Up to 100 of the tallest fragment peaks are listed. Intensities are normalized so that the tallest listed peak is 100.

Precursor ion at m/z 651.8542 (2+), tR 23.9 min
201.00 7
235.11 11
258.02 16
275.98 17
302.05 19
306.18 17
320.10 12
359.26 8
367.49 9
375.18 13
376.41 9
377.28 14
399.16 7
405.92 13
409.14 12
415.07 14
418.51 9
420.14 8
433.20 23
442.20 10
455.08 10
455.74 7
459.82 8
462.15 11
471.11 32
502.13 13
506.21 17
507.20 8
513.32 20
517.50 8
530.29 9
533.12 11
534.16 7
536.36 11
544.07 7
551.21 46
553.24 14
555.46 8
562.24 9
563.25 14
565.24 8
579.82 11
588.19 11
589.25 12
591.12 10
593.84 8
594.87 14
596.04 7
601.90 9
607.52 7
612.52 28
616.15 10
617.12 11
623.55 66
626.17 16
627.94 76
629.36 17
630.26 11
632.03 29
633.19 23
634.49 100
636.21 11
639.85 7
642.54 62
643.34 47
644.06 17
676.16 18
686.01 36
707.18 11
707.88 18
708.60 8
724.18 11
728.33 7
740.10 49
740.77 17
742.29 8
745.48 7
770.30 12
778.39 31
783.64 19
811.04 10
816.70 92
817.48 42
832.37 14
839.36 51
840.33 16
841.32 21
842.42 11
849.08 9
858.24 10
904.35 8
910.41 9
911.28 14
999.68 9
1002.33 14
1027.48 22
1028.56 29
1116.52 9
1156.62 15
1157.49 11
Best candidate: RAGADVTVASVEK
Confidence in the match: 99%
Alternatives: nothing close
PTMs: none
Precursor error: -0.1 ppm
Measured neutral mass: 1301.694 Da
Residues whose order the peaks leave open: R1-D5, V6-V8
Fragment annotation:
mz,ion
275.98,y2
375.18,y3
462.15,y4
533.12,y5
832.37,y8
471.11,b5
770.30,b8
841.32,b9
1027.48,b11
1156.62,b12
258.02,y2-18
553.24,b6-17
910.41,b10-18
911.28,b10-17
742.29,a8
642.54,precursor-18(2+)
842.42,b9 M+1
1157.49,b12 M+1

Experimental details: Digestion enzyme: trypsin. For these spectra the fragmentation method was CID. Low-resolution MS/MS; allow 0.5 m/z on fragment masses.